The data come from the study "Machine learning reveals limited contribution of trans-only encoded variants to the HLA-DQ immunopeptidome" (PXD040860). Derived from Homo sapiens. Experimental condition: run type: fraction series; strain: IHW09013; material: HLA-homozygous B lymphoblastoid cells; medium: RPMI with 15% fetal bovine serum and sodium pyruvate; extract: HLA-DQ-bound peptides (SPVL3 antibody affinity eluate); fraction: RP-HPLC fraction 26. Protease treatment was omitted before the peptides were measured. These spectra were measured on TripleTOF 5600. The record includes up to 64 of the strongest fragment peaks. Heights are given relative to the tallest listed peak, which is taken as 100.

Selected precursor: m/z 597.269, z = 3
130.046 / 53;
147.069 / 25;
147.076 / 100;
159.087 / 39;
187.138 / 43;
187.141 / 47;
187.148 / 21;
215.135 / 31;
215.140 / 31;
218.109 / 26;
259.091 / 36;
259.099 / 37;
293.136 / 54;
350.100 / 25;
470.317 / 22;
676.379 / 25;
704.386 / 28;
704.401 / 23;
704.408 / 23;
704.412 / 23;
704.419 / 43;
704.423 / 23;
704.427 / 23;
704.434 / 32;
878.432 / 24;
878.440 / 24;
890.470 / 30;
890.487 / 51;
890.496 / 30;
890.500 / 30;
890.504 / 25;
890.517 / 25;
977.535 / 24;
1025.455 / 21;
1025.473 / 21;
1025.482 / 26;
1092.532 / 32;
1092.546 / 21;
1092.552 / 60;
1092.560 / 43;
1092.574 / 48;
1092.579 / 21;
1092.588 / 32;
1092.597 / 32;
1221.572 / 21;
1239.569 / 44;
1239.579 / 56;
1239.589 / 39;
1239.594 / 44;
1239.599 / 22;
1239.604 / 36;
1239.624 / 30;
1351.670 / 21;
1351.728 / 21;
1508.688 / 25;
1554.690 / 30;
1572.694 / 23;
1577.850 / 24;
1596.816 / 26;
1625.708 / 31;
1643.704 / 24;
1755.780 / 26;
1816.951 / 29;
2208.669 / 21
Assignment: TLVRSFWSDM[Oxidation]MDSAQ
Reliability: favoured
Other contenders: TLVRSFWSDMM[Oxidation]DSAQ - outside chance
Protein match: Transmembrane protein 59 (TMEM59, Q9BXS4); Protein's organism: Homo sapiens
Fragment annotation for the leading candidate: 147.076: y1, 1239.579: b10, 130.046: y1-NH3, 890.487: b7, 187.141: a2, 215.140: b2, 1625.708: b14-H2O, 1554.690: b13-H2O, 218.109: y2, 350.100: internal-SDM[Oxidation], 1508.688: b13-CH4SO, 977.535: b8, 1643.704: b14, 704.408: b6, 1572.694: b13, 470.317: b4, 1092.546: b9, 1221.572: b10-H2O